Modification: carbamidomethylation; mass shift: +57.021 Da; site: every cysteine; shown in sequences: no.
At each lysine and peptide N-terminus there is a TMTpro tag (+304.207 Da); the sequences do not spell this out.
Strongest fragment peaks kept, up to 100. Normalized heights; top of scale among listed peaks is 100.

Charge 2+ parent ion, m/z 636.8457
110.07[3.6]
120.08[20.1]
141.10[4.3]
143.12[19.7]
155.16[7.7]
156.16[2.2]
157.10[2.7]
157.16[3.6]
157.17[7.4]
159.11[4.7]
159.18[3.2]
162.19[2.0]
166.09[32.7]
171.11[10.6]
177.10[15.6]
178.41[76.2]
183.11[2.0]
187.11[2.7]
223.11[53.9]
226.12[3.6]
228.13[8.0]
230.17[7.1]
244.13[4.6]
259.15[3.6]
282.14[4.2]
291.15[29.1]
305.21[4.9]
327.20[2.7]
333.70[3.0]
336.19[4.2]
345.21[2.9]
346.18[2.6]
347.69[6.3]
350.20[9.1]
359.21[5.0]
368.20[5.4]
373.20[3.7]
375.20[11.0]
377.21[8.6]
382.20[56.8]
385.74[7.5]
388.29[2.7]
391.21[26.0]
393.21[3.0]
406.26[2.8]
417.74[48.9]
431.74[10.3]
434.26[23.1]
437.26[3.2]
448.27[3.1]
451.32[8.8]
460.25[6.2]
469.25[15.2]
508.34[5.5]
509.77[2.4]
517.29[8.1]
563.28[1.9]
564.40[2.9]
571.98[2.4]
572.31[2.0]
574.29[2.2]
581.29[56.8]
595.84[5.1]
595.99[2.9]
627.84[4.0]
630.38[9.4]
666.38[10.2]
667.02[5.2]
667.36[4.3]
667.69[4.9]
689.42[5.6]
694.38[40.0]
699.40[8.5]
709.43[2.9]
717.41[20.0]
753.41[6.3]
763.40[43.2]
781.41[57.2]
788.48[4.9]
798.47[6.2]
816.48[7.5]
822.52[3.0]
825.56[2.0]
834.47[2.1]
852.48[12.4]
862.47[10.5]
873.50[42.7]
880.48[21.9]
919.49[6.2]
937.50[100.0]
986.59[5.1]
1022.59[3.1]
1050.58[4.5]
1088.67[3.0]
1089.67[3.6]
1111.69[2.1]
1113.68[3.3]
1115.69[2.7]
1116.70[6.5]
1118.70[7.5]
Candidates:
  EM[+15.9949]LSVGLGF (99%)
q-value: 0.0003
Taxon: Homo sapiens
Observed mass: 1271.677 Da
Termini: one end was not made by the enzyme
Annotation:
166.09 → y1
223.11 → y2
336.19 → y3
393.21 → y4
434.26 → b1
581.29 → b2
694.38 → b3
781.41 → b4
880.48 → b5
937.50 → b6
1050.58 → b7
375.20 → y4-H2O
517.29 → b2-CH4SO
563.28 → b2-H2O
630.38 → b3-CH4SO
717.41 → b4-CH4SO
763.40 → b4-H2O
816.48 → b5-CH4SO
862.47 → b5-H2O
873.50 → b6-CH4SO
919.49 → b6-H2O
986.59 → b7-CH4SO
406.26 → a1
666.38 → a3
753.41 → a4
852.48 → a5
1022.59 → a7
627.84 → parent-H2O++
143.12 → int. GL-CO
157.10 → int. VG
159.11 → int. SV-CO
171.11 → int. GL
187.11 → int. SV
226.12 → int. SVG-H2O
228.13 → int. GLG
244.13 → int. SVG
327.20 → int. VGLG
120.08 → immonium F
305.21 → intact tag

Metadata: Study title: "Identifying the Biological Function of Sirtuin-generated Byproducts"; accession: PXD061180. Organism of origin: Homo sapiens. Experimental condition: strain: HCT116; material: cell lysate; extract: soluble fraction after 48-58 °C heat gradient; multiplexed treatments: water control, O-acetyl-ADP-ribose, ADP-ribose, nicotinamide, NAD, AMP (1 mM each). The protein sample was treated with trypsin for digestion. The instrument in this experiment was Orbitrap Fusion Lumos; ions were fragmented by HCD.